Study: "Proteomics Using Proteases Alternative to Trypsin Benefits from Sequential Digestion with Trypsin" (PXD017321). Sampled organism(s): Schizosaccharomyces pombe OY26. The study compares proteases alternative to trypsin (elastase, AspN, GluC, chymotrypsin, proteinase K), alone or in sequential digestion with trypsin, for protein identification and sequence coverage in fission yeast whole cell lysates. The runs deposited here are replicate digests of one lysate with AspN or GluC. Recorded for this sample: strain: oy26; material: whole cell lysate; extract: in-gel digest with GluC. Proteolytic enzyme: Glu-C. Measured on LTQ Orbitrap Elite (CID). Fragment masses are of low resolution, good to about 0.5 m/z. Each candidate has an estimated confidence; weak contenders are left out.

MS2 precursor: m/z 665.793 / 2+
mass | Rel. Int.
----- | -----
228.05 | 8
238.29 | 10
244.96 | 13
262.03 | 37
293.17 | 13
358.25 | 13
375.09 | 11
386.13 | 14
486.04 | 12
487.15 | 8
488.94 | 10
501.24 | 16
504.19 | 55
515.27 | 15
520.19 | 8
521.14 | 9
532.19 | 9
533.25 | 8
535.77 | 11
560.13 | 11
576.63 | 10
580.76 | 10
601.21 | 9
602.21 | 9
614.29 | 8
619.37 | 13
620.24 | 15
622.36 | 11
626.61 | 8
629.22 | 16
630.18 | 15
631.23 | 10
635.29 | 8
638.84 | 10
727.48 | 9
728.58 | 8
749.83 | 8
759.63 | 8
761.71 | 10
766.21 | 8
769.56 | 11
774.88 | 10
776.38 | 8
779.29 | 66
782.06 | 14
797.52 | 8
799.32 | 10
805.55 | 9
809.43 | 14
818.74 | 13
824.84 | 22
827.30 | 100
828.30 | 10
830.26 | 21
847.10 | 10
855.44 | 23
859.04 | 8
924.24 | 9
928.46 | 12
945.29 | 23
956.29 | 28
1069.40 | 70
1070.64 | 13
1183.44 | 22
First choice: ASQVDYYEINE
Confidence: high, 99%
Calculated monoisotopic mass: 1329.5725 Da | Explained intensity: 42% | Bond coverage: 6 of 10 | Source protein: Acetyl-CoA acetyltransferase (erg10, Q9UQW6) | Location: 310-320 | Measured neutral mass: 1329.571 Da | Residues the ladder does not order: A1-V4
Peak annotations: [(262.03, "y(2)+"), (375.09, "y(3)+"), (504.19, "y(4)+"), (830.26, "y(6)+"), (945.29, "y(7)+"), (386.13, "b(4)+"), (501.24, "b(5)+"), (827.30, "b(7)+"), (956.29, "b(8)+"), (1069.40, "b(9)+"), (1183.44, "b(10)+"), (244.96, "y(2)-NH3+"), (799.32, "a(7)+"), (828.30, "b(7)+ isotope")]